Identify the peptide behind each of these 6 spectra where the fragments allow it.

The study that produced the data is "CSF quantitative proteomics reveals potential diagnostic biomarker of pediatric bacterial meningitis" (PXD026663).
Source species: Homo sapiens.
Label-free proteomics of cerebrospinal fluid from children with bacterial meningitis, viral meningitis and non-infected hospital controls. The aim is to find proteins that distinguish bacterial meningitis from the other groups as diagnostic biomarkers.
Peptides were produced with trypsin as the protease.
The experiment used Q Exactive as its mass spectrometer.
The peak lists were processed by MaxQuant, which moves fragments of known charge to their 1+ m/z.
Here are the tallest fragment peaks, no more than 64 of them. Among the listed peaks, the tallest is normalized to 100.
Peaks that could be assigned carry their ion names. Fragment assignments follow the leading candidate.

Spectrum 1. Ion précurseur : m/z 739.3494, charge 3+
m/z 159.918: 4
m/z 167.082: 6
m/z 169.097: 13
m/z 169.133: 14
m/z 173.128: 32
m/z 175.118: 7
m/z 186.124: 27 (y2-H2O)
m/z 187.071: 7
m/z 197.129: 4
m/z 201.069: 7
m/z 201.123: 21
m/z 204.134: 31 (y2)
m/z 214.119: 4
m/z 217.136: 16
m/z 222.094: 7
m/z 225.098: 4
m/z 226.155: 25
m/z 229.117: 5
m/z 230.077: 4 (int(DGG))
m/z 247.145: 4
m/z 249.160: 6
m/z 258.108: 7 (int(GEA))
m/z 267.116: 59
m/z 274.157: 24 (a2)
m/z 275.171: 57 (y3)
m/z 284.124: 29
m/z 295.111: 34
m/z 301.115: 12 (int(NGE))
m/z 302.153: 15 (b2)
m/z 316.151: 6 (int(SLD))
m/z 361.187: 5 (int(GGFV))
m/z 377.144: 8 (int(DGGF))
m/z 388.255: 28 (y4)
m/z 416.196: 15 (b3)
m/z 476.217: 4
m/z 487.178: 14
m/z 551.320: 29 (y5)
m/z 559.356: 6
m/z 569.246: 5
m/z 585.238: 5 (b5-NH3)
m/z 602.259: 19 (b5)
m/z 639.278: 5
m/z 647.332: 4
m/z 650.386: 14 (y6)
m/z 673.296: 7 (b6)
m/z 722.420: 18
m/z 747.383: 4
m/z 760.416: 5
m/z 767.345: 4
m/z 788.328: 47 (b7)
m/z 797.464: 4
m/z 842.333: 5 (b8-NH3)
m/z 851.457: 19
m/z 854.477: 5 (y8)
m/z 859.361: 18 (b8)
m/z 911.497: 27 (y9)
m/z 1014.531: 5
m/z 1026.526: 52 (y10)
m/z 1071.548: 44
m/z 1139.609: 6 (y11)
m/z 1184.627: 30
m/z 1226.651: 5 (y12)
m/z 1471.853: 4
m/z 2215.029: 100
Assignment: [Carbamidomethyl]-IMNGEADAMSLDGGFVYIAGK
Confidence: likely
Not ruled out: none found

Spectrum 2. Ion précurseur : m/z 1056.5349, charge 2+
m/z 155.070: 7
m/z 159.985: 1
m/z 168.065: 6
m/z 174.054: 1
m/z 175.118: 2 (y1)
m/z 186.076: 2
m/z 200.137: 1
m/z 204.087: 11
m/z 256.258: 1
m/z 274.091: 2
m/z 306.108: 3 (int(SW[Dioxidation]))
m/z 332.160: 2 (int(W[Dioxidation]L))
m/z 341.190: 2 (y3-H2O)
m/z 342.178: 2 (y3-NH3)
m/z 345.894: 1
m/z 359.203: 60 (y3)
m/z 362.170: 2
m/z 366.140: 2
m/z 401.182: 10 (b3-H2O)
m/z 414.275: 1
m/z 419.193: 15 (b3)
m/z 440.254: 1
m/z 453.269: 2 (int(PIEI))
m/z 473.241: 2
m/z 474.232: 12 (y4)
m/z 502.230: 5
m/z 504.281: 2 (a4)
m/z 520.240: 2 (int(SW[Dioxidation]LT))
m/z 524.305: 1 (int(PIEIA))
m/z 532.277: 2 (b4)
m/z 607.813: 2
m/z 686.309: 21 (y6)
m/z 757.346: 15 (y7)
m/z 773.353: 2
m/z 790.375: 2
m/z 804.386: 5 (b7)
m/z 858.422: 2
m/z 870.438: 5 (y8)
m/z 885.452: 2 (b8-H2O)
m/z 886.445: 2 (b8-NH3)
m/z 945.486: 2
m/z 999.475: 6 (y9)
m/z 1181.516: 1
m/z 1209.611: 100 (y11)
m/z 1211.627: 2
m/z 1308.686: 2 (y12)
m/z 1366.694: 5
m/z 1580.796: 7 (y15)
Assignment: ISW[Dioxidation]LTNGVPIEIAPDDPSR
Confidence: probable
Not ruled out: none found
Elemental formula: C93H146N24O32; Organism: Homo sapiens

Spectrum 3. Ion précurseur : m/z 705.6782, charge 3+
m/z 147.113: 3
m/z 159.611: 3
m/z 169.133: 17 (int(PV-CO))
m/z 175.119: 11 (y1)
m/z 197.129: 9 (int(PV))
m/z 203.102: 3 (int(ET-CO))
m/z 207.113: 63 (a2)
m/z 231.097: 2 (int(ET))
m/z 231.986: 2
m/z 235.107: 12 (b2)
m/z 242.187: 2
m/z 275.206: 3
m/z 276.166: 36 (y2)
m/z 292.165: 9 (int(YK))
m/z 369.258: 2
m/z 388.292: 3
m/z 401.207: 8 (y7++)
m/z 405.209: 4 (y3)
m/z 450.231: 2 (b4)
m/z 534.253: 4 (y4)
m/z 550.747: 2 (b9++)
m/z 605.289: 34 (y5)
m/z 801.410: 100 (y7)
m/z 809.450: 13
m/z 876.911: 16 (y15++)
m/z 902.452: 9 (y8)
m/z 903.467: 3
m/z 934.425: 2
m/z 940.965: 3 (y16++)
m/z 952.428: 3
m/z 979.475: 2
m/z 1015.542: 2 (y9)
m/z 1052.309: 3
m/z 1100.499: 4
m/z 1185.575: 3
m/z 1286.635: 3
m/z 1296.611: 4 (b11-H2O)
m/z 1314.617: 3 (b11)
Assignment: AYKSELEEQLTPVAEETR, carrying a sodium ion in place of a proton (+21.982 Da) at an undetermined site
Confidence: probable
Not ruled out: none found
Organism: Homo sapiens

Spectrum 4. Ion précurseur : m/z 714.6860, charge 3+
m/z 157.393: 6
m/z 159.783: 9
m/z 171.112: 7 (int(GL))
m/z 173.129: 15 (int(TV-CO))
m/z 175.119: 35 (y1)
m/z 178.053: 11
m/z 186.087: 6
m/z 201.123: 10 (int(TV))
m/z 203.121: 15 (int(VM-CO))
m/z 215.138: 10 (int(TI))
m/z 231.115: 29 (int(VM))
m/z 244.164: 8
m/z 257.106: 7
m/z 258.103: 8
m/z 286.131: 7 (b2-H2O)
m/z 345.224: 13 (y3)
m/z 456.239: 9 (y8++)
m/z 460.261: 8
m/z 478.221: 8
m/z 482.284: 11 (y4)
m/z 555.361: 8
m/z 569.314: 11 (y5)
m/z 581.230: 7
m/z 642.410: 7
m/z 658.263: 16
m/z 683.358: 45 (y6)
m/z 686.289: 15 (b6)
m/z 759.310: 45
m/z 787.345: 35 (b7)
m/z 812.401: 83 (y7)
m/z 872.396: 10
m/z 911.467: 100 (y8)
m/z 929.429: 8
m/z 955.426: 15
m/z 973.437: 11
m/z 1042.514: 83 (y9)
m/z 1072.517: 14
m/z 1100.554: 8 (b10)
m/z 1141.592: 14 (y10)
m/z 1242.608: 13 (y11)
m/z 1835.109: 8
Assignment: M[Oxidation]RPSTD[Dehydrated]TITVMVENSHGLR
Confidence: possible
Not ruled out: M[Oxidation]RPS[Dehydrated]TDTITVMVENSHGLR, unlikely; M[Oxidation]RPST[Dehydrated]DTITVMVENSHGLR, unlikely
These differ only in where the modification sits.

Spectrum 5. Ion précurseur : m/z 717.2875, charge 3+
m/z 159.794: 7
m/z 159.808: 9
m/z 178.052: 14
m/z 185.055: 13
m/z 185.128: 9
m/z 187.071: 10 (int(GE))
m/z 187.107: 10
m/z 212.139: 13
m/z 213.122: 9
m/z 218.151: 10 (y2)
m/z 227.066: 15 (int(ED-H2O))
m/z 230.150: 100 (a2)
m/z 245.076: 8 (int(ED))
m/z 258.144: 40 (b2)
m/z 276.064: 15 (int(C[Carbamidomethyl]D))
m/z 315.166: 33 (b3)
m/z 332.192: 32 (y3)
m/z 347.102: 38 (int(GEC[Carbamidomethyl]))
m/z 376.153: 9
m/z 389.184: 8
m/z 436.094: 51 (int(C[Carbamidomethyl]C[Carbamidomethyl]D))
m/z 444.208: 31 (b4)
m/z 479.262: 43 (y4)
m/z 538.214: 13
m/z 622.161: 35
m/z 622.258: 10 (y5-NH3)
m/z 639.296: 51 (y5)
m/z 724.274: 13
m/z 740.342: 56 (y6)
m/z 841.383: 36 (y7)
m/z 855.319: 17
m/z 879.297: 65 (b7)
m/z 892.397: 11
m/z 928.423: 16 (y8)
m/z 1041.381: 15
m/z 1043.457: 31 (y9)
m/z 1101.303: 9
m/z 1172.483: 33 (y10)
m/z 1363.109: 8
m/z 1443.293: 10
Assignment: [Carbamidomethyl]-SLGEC[Carbamidomethyl]C[Carbamidomethyl]DVEDSTTC[Carbamidomethyl]FNAK
Confidence: likely
Not ruled out: none found

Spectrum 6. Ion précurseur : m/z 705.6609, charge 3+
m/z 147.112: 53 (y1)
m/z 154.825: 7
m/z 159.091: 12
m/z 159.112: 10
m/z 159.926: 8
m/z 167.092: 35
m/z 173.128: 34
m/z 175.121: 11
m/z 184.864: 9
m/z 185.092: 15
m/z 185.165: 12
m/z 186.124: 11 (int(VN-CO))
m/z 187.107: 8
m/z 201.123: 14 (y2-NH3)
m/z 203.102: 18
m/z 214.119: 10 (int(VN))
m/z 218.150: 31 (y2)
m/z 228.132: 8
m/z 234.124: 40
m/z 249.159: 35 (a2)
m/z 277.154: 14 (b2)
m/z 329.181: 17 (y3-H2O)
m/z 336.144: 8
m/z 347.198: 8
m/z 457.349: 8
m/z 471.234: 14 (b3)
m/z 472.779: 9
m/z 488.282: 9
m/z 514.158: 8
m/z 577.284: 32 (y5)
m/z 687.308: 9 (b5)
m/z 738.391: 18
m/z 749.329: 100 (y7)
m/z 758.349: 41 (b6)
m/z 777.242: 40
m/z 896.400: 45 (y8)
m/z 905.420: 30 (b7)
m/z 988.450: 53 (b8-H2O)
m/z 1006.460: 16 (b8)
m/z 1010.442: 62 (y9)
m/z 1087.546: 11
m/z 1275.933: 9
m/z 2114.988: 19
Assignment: LYH[Carbamidomethyl]SEAFTVNFGDTEEAK
Confidence: likely
Not ruled out: [Carbamidomethyl]-LYHSEAFTVNFGDTEEAK, unlikely
These differ only in where the modification sits.